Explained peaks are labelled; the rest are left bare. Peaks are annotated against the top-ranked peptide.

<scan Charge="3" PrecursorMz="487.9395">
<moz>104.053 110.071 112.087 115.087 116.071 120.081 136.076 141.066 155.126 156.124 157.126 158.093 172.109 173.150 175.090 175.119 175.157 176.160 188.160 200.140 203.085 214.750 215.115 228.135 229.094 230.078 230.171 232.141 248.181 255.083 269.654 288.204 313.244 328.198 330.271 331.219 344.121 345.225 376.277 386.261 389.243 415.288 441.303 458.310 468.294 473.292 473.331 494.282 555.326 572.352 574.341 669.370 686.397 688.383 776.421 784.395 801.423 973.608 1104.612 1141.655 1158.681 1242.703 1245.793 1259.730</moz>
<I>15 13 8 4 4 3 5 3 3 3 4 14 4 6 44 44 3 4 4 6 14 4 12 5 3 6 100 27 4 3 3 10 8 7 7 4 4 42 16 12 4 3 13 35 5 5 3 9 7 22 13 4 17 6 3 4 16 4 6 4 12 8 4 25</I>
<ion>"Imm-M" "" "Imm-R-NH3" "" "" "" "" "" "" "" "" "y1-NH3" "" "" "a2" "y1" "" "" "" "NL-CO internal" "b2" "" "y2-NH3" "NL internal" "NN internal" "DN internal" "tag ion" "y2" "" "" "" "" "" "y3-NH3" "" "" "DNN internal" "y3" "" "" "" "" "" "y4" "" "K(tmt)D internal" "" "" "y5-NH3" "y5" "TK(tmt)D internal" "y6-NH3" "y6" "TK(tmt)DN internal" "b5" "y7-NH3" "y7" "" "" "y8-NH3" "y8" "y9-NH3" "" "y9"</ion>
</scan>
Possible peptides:
- AMTK(tmt)DNNLLGR - confident
Modifications: a TMT 6/10/11-plex tag on K4 | Matched intensity: 74% | Bonds covered: 9 of 10 | Neutral mass: 1460.797 Da

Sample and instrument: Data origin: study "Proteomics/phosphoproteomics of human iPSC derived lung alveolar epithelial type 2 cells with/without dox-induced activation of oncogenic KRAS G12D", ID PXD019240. Source species: Homo sapiens. Conditions of this sample: strain: iPSC line with NKX2-1 GFP and SFTPC tdTomato reporters; material: iPSC-derived alveolar epithelial type 2 cells; genotype: doxycycline-inducible KRAS G12D in AAVS1; extract: whole proteome; tmt mix: doxycycline vs vehicle. The protease here was trypsin. MS instrument: Q Exactive HF-X. Fragment m/z values are singly charged equivalents where a charge could be assigned, and as recorded otherwise.